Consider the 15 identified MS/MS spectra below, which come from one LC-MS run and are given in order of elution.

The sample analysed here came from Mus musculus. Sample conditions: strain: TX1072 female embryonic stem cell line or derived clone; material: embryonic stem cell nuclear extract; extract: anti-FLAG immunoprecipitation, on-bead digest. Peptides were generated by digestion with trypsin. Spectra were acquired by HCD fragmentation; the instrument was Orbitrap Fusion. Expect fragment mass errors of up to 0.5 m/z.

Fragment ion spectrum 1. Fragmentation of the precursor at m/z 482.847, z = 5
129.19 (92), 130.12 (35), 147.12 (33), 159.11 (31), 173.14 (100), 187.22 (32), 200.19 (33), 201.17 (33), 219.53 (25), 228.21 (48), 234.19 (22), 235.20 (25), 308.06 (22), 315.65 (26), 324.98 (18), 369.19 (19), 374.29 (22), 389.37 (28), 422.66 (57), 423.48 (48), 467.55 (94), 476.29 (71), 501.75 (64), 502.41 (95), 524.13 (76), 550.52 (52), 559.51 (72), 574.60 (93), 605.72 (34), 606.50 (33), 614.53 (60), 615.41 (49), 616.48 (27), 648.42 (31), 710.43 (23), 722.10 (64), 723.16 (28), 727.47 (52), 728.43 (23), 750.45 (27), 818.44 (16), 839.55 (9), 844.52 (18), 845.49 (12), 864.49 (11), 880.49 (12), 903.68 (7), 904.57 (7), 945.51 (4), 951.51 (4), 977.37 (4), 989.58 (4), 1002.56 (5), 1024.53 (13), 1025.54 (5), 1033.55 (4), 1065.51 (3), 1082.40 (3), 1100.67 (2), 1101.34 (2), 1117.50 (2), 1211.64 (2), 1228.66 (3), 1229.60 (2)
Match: QRTPMLHSLTQDGTWRPGNSK
Conf.: 0.99
Could also be: none
Matched intensity: 41%
Identified fragments: 147.12: y1, 234.19: y2, 502.41: y5, 844.52: y7, 945.51: y8, 1002.56: y9, 1117.50: y10, 559.51: y10++, 614.53: b5, 308.06: b5++, 727.47: b6, 864.49: b7, 951.51: b8, 476.29: b8++, 389.37: b10+++, 129.19: y1-H2O, 1100.67: y10-NH3, 1228.66: y11-NH3, 369.19: b3-NH3, 710.43: b6-NH3, 574.60: b10-H2O++, 159.11: imm. W, 728.43: b6 isotope, 845.49: y7 isotope, 1229.60: y11-NH3 isotope

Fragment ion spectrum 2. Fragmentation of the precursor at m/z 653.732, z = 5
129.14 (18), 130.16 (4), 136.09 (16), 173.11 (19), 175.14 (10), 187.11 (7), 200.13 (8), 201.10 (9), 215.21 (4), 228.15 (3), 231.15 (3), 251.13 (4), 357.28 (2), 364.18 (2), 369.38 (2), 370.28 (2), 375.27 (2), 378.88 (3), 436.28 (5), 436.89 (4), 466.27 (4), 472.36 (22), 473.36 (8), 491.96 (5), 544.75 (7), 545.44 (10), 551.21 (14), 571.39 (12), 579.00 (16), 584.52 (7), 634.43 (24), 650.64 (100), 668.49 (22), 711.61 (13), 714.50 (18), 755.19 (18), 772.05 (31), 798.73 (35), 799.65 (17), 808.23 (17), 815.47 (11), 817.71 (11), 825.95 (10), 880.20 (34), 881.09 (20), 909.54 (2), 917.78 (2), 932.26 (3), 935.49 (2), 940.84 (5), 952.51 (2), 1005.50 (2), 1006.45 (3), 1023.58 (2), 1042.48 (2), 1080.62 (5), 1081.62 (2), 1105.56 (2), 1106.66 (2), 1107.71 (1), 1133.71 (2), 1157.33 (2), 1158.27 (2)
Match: VRTTLKGDQSWITKHDDSEDHTIEPLSR
Conf.: 0.99
Could also be: none
Matched intensity: 31%
Identified fragments: 175.14: y1, 375.27: y3, 472.36: y4, 714.50: y6, 815.47: y7, 952.51: y8, 825.95: y14++, 551.21: y14+++, 1133.71: y19++, 798.73: y20+++, 571.39: b5, 378.88: b7++, 436.28: b8++, 808.23: b14++, 772.05: b20+++, 228.15: a2, 473.36: y4 isotope

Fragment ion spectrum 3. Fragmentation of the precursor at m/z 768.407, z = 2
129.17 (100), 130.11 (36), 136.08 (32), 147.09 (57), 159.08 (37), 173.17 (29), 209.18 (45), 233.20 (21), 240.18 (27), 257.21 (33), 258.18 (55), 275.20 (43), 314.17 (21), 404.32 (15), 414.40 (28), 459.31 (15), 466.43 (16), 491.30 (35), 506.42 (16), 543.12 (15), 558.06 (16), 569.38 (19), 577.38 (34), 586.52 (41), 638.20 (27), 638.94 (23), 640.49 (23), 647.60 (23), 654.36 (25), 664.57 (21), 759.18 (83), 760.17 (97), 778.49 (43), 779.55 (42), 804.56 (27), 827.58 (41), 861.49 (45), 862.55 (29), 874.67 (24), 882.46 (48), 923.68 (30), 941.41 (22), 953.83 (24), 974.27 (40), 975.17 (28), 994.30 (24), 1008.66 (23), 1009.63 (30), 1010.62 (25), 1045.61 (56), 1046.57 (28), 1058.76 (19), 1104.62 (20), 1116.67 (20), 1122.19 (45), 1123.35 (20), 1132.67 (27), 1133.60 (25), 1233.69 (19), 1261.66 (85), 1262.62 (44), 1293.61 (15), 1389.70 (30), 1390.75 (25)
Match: LERLQELYSEQK
Conf.: 0.99
Could also be: none
Matched intensity: 45%
Identified fragments: 147.09: y1, 275.20: y2, 404.32: y3, 491.30: y4, 654.36: y5, 569.38: y9++, 1293.61: y10, 647.60: y10++, 640.49: b5, 882.46: b7, 1045.61: b8, 1132.67: b9, 1261.66: b10, 1389.70: b11, 129.17: y1-H2O, 257.21: y2-H2O, 258.18: y2-NH3, 1104.62: a9, 1233.69: a10, 759.18: precursor-H2O++, 136.08: imm. Y, 1046.57: b8 isotope, 1133.60: b9 isotope, 1262.62: b10 isotope, 1390.75: b11 isotope

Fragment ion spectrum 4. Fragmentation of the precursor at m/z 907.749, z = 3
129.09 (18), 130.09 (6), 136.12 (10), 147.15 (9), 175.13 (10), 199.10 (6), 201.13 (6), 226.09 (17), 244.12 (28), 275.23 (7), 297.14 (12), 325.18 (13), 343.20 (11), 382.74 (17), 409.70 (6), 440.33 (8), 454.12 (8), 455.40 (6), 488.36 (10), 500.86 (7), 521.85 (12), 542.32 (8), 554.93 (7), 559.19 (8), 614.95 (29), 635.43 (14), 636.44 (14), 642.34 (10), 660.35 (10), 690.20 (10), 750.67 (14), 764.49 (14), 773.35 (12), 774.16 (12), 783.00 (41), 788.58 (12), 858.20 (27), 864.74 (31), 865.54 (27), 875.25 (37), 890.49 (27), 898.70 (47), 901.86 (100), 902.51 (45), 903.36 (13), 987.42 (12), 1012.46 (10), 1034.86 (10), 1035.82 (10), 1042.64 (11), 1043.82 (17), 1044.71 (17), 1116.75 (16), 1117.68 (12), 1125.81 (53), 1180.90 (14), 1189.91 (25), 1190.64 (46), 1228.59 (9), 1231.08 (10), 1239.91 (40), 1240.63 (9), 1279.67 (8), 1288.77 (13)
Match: ENVEYIEREESDGEYDEFGRKK
Conf.: 0.99
Could also be: none
Matched intensity: 47%
Identified fragments: 147.15: y1, 275.23: y2, 488.36: y4, 764.49: y6, 382.74: y6++, 440.33: y7++, 1042.64: y8, 521.85: y8++, 1228.59: y10, 614.95: y10++, 987.42: y16++, 1125.81: y18++, 1189.91: y19++, 1239.91: y20++, 864.74: y21+++, 244.12: b2, 343.20: b3, 690.20: b11++, 129.09: y1-H2O, 226.09: b2-H2O, 325.18: b3-H2O, 455.40: b4-NH3, 635.43: y5 or b5, 1043.82: b17++ or y17++, 901.86: precursor-H2O+++, 136.12: imm. Y

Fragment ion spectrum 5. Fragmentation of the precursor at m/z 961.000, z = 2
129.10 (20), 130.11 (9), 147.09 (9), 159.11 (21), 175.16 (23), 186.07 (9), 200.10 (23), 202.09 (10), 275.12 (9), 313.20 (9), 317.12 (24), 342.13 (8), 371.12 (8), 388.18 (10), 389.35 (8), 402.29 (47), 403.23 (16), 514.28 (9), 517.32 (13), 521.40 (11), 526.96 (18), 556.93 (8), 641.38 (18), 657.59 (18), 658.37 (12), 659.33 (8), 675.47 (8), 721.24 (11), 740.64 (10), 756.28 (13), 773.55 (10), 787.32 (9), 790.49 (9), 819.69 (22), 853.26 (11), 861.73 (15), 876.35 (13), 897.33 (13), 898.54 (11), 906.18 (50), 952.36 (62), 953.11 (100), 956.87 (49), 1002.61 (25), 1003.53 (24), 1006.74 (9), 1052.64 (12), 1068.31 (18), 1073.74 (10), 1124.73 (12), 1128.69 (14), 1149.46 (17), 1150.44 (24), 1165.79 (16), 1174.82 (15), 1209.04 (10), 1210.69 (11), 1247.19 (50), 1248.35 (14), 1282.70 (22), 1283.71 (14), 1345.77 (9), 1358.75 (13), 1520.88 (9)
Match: AQLQAEVEHLREDNLR
Conf.: 0.99
Could also be: none
Matched intensity: 22%
Identified fragments: 175.16: y1, 402.29: y3, 517.32: y4, 1052.64: y8, 526.96: y8++, 861.73: y14++, 200.10: b2, 313.20: b3, 641.38: b6, 952.36: precursor-H2O++, 403.23: y3 isotope

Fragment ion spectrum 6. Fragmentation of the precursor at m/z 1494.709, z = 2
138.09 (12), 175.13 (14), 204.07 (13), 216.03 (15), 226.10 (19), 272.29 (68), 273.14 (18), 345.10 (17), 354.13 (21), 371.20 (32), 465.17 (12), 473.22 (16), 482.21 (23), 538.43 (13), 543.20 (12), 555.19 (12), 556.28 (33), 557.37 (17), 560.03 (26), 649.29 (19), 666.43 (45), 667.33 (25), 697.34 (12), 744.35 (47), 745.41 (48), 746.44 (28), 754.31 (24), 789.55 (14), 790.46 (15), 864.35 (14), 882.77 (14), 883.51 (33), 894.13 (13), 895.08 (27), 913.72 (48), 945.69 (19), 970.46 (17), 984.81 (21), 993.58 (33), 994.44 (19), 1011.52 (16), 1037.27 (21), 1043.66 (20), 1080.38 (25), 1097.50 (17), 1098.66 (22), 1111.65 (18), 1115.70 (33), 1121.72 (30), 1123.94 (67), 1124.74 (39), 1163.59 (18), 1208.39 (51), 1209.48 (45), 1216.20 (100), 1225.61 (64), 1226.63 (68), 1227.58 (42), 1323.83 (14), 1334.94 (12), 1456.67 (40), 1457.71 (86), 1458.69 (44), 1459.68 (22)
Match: SQQESPSPQQQPPLPPSSQSEGMGQVPR
Conf.: 0.90
Could also be: none
Matched intensity: 23%
Identified fragments: 175.13: y1, 272.29: y2, 371.20: y3, 556.28: y5, 744.35: y7, 1456.67: y14, 216.03: b2, 473.22: b4, 1097.50: b10, 1225.61: b11, 354.13: y3-NH3, 482.21: y4-NH3, 543.20: b5-NH3, 1080.38: b10-NH3

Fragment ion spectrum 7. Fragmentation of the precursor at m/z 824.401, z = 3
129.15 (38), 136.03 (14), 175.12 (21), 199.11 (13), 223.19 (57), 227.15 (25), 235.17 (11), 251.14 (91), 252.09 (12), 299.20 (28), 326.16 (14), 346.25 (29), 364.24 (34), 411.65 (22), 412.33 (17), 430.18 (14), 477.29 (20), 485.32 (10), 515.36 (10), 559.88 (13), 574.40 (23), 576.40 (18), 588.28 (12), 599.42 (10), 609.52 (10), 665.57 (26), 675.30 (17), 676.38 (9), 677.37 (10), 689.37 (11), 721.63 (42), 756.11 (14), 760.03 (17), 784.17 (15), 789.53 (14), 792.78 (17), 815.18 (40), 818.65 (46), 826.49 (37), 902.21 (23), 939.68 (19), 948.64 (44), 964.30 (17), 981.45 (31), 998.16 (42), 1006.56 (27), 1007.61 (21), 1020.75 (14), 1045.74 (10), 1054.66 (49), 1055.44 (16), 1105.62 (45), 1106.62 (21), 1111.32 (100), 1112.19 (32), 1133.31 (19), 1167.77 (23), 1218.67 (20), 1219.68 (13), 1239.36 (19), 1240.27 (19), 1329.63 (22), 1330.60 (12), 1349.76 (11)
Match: HLILVVNYSCPNHYEDYVHR
Conf.: 0.99
Could also be: none
Matched intensity: 44%
Identified fragments: 175.12: y1, 574.40: y4, 689.37: y5, 981.45: y7, 559.88: y8++, 1329.63: y10, 665.57: y10++, 948.64: y15++, 998.16: y16++, 1054.66: y17++, 1111.32: y18++, 1167.77: y19++, 251.14: b2, 364.24: b3, 576.40: b5, 789.53: b7, 677.37: b12++, 346.25: b3-H2O, 223.19: a2, 136.03: imm. Y, 1330.60: y10 isotope

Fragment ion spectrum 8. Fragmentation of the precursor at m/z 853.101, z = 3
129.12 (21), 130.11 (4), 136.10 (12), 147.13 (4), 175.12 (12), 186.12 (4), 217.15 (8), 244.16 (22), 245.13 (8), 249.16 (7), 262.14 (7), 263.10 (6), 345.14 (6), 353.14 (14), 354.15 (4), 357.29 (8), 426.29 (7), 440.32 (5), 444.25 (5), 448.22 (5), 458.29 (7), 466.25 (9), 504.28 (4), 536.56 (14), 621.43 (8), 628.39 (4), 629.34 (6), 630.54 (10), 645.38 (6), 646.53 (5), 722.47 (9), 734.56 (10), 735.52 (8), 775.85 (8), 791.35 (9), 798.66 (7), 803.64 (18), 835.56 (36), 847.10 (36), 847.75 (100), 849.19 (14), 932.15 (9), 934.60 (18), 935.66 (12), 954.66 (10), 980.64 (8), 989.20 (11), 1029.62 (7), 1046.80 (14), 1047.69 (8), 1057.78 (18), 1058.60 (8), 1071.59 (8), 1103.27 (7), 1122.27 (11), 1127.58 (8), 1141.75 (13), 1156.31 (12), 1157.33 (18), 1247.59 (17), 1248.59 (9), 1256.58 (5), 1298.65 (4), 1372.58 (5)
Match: EGKEHDLSISSDSTHVTLYGLLR
Conf.: 0.99
Could also be: none
Matched intensity: 38%
Identified fragments: 175.12: y1, 458.29: y4, 621.43: y5, 734.56: y6, 835.56: y7, 934.60: y8, 1071.59: y9, 536.56: y9++, 630.54: y11++, 989.20: y18++, 1057.78: y19++, 1122.27: y20++, 444.25: b4, 1298.65: b12, 440.32: y4-H2O, 722.47: y13-H2O++, 426.29: b4-H2O, 803.64: b15-H2O++, 791.35: b7-H2O or y21+++, 847.10: precursor-H2O+++, 136.10: imm. Y, 935.66: y8 isotope

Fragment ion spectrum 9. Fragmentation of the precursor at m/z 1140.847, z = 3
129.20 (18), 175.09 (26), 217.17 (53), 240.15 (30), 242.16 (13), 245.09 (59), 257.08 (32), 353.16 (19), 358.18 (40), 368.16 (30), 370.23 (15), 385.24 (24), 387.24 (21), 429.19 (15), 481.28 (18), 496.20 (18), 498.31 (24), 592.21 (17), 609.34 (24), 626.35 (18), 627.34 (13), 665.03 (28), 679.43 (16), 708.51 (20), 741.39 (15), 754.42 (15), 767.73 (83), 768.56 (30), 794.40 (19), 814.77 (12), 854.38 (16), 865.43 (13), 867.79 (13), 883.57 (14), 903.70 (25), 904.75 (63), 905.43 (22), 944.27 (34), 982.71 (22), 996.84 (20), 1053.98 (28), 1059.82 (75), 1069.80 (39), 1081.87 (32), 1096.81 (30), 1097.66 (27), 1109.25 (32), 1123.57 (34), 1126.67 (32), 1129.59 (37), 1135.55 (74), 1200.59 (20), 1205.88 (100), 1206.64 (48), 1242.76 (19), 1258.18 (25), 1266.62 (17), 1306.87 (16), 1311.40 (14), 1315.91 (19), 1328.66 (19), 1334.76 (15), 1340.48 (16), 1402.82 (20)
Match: MLLASTSSDDFDRASYSGTSPSHSFISGEPDR
Conf.: 0.90
Could also be: none
Matched intensity: 29%
Identified fragments: 175.09: y1, 387.24: y3, 1328.66: y12, 665.03: y12++, 708.51: y13++, 1069.80: y20++, 1200.59: y22++, 1258.18: y23++, 1402.82: y26++, 1059.82: y30+++, 245.09: b2, 358.18: b3, 429.19: b4, 883.57: b25+++, 370.23: y3-NH3, 217.17: a2, 498.31: b5-H2O or y4-H2O

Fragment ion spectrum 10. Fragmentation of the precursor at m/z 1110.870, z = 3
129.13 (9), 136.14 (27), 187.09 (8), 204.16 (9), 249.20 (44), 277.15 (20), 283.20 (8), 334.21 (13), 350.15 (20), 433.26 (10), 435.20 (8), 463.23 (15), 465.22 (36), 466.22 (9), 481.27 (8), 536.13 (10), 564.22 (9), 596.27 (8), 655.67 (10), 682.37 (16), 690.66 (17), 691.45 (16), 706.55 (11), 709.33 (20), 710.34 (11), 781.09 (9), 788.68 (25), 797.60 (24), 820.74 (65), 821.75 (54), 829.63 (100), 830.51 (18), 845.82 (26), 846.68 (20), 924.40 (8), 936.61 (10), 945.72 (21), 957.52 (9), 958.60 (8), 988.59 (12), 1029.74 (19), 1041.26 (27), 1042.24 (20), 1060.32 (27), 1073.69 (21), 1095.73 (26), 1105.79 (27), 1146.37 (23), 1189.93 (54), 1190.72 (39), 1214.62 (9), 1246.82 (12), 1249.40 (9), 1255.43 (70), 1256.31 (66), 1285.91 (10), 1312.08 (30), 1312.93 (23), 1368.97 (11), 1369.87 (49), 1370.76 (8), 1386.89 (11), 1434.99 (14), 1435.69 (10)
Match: IYGEMDIMSTATQHPAVVGDSVSETQHVLSK
Conf.: 0.90
Could also be: none
Matched intensity: 40%
Identified fragments: 1214.62: y11, 1386.89: y13, 945.72: y18++, 1060.32: y20++, 1095.73: y21++, 1146.37: y22++, 1189.93: y23++, 1255.43: y24++, 1312.08: y25++, 1434.99: y27++, 277.15: b2, 334.21: b3, 463.23: b4, 709.33: b6, 129.13: y1-H2O, 924.40: y8-NH3, 829.63: b15-H2O++, 249.20: a2, 435.20: a4, 136.14: imm. Y, 710.34: b6 isotope

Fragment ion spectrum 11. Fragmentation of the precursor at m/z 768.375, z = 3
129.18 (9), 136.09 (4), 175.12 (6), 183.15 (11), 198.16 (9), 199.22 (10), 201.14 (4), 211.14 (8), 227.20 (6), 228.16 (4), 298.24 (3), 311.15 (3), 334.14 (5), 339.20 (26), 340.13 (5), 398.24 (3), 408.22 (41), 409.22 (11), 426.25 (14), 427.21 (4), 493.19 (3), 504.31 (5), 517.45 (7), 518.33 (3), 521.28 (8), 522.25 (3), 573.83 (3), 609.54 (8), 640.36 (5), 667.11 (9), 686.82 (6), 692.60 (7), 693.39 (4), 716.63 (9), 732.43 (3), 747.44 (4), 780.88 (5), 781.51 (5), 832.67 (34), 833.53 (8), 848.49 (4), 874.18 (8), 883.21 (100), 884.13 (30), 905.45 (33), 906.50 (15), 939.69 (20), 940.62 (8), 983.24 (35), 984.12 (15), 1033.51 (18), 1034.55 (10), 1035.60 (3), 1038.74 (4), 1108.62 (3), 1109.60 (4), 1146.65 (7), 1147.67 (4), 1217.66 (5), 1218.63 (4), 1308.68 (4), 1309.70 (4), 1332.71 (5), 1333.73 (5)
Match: (pyro)-QVQSLTCEVDALKGTNESLER
Conf.: 0.99
Could also be: none
Matched intensity: 71%
Identified fragments: 175.12: y1, 504.31: y4, 747.44: y6, 848.49: y7, 905.45: y8, 1033.51: y9, 517.45: y9++, 1146.65: y10, 573.83: y10++, 1217.66: y11, 609.54: y11++, 1332.71: y12, 667.11: y12++, 716.63: y13++, 780.88: y14++, 832.67: y15++, 883.21: y16++, 939.69: y17++, 983.24: y18++, 211.14: b2, 339.20: b3, 426.25: b4, 640.36: b6, 874.18: y16-H2O++, 408.22: b4-H2O, 183.15: a2, 311.15: a3, 398.24: a4, 427.21: b4 isotope, 906.50: y8 isotope, 1034.55: y9 isotope, 1147.67: y10 isotope, 1218.63: y11 isotope, 1333.73: y12 isotope

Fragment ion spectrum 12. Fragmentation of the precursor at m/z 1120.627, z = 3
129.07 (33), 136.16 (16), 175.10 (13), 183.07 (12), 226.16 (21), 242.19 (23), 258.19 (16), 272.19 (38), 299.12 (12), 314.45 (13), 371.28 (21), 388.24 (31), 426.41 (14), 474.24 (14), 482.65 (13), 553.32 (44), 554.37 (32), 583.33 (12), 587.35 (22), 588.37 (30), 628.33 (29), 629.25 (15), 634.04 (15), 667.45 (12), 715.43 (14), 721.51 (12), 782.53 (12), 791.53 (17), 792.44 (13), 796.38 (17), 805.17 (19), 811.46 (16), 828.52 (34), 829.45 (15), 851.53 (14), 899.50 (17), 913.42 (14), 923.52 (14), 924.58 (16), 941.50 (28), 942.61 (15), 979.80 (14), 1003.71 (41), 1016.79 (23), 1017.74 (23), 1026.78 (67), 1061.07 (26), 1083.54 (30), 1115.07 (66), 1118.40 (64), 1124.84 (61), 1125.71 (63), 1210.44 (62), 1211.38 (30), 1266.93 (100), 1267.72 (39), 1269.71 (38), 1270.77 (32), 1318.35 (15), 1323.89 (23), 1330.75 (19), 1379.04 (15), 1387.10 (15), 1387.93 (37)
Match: LKETDQILAINGQVLDQTITHQQAISILQK
Conf.: 0.90
Could also be: none
Matched intensity: 41%
Identified fragments: 388.24: y3, 588.37: y5, 583.33: y10++, 634.04: y11++, 805.17: y14++, 1061.07: y19++, 1118.40: y20++, 1210.44: y22++, 1266.93: y23++, 242.19: b2, 371.28: b3, 587.35: b5, 715.43: b6, 828.52: b7, 941.50: b8, 1125.71: b10, 129.07: y1-H2O, 258.19: y2-NH3, 811.46: b7-NH3, 923.52: b8-H2O, 1387.10: b25++ or y25++, 829.45: b7 isotope, 942.61: b8 isotope

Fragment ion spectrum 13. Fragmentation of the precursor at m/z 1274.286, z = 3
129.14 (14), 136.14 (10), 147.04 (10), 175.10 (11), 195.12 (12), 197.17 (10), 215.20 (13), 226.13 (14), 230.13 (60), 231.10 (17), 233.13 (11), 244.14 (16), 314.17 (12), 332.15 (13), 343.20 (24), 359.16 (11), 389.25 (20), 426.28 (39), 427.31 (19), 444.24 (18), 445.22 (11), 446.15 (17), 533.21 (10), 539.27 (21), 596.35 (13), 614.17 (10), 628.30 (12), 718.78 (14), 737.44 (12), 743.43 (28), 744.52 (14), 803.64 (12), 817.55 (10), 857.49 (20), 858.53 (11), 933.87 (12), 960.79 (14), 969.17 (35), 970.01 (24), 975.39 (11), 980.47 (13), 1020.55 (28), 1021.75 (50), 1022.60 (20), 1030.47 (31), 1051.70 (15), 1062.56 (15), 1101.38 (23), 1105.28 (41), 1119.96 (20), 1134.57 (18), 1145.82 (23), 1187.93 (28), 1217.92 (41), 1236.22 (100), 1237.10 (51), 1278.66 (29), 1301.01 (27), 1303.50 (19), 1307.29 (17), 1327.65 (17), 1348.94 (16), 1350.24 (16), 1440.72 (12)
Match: TQLTIGLSEYENPVHSPYTSYYGSIYNPLSSPSR
Conf.: 0.90
Could also be: none
Matched intensity: 33%
Identified fragments: 175.10: y1, 359.16: y3, 446.15: y4, 533.21: y5, 743.43: y7, 857.49: y8, 1020.55: y9, 1440.72: y13, 230.13: b2, 343.20: b3, 444.24: b4, 933.87: b17++, 1301.01: b23++, 244.14: y2-H2O, 969.17: y17-H2O++, 426.28: b4-H2O, 539.27: b5-H2O, 596.35: b6-H2O, 136.14: imm. Y, 744.52: y7 isotope, 858.53: y8 isotope

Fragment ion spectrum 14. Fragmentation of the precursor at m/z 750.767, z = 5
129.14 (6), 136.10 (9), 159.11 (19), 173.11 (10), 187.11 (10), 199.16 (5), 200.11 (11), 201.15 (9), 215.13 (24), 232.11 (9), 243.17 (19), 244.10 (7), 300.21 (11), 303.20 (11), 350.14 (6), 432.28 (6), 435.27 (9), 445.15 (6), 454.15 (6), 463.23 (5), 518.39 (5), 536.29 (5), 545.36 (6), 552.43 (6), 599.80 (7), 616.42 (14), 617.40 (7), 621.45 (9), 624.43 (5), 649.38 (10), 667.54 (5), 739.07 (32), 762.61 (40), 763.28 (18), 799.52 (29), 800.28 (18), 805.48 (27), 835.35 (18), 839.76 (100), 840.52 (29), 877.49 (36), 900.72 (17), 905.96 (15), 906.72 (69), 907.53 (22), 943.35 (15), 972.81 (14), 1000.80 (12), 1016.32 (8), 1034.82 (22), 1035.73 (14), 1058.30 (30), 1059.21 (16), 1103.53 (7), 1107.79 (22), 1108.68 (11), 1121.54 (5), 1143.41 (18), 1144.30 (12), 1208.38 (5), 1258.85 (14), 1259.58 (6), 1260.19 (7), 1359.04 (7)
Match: LEGYWGEAQSLCQAVDEHLRETQAQYQALERK
Conf.: 0.99
Could also be: none
Matched intensity: 60%
Identified fragments: 303.20: y2, 432.28: y3, 545.36: y4, 616.42: y5, 518.39: y8++, 1000.80: y16++, 667.54: y16+++, 1058.30: y17++, 1107.79: y18++, 739.07: y18+++, 762.61: y19+++, 805.48: y20+++, 877.49: y22+++, 1359.04: y23++, 972.81: y25+++, 1034.82: y27+++, 243.17: b2, 300.21: b3, 463.23: b4, 649.38: b5, 835.35: b7, 1121.54: b10, 1208.38: b21++, 905.96: b24+++, 129.14: y1-H2O, 445.15: b4-H2O, 1103.53: b10-H2O, 215.13: a2, 435.27: a4, 839.76: y21+++ or b22+++, 1143.41: y19++ or b20++, 1258.85: y21++ or b22++, 136.10: imm. Y, 159.11: imm. W, 617.40: y5 isotope

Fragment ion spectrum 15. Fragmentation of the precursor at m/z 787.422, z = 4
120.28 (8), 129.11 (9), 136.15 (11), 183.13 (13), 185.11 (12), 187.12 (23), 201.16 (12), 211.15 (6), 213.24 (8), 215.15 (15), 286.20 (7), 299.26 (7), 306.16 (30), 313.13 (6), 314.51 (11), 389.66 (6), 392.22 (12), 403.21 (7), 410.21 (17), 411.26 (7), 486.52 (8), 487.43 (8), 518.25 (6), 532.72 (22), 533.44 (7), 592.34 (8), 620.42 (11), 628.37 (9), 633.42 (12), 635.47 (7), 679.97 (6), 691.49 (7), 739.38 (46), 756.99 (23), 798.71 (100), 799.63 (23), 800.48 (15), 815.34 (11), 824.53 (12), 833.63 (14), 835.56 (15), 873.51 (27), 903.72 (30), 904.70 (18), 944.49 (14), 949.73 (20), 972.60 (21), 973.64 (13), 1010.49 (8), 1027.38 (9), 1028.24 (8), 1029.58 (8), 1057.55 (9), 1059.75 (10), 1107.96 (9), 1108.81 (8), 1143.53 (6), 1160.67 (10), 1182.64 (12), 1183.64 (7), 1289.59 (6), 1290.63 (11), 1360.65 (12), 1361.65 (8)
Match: VLGSVEFSLPPSQPLPAGTSPIHTSLLDMR
Conf.: 0.90
Could also be: none
Matched intensity: 42%
Identified fragments: 306.16: y2, 211.15: y3++, 835.56: y7, 972.60: y8, 1182.64: y10, 635.47: y11++, 798.71: y15++, 532.72: y15+++, 903.72: y17++, 1059.75: y20++, 1107.96: y21++, 739.38: y21+++, 213.24: b2, 1029.58: b10, 403.21: y3-H2O, 185.11: a2, 120.28: imm. F, 973.64: y8 isotope, 1183.64: y10 isotope